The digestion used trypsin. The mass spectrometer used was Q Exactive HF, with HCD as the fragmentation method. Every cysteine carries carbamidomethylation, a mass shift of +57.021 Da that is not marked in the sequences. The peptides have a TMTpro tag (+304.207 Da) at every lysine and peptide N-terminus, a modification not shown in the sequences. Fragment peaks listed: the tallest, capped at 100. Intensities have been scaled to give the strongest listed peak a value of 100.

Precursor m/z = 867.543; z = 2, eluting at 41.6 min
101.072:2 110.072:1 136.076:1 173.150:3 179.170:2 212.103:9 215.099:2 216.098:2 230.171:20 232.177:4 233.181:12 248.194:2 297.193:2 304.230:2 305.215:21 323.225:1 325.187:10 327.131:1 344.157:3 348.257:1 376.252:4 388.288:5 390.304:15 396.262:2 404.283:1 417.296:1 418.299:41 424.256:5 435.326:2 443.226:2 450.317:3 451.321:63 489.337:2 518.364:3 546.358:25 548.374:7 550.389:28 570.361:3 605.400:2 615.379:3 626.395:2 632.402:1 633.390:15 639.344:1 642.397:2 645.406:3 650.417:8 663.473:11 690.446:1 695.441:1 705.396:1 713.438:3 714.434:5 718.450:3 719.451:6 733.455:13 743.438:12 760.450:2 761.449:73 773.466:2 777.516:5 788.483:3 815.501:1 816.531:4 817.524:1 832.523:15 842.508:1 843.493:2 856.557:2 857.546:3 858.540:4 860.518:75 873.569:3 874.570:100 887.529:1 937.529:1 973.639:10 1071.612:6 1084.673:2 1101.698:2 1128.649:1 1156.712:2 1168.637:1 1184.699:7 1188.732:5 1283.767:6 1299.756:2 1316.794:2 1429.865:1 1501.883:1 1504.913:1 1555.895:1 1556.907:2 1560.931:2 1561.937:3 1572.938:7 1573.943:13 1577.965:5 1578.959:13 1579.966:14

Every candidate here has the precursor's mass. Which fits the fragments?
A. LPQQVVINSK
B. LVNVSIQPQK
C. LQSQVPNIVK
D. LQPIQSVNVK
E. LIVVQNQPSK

LQSQVPNIVK (C). Ion types: b and y; matched: 4 for A, 5 for B, 17 for C, 8 for D and 4 for E.

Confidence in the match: 99%
Fragment annotation: 451.32: y1+, 550.39: y2+, 663.47: y3+, 777.52: y4+, 874.57: y5+, 973.64: y6+, 1101.70: y7+, 1188.73: y8+, 1316.79: y9+, 418.30: b1+, 546.36: b2+, 633.39: b3+, 761.45: b4+, 860.52: b5+, 1071.61: b7+, 1184.70: b8+, 1283.77: b9+, 857.55: y5-NH3+, 1084.67: y7-NH3+, 1299.76: y9-NH3+, 615.38: b3-H2O+, 743.44: b4-H2O+, 842.51: b5-H2O+, 843.49: b5-NH3+, 390.30: a1+, 518.36: a2+, 605.40: a3+, 733.46: a4+, 832.52: a5+, 858.54: precursor-H2O++, 212.10: int(PN), 216.10: int(QS), 325.19: int(QVP), 344.16: int(QSQ), 424.26: int(VPNI), 443.23: int(QSQV), 101.07: Imm-Q, 305.22: whole tag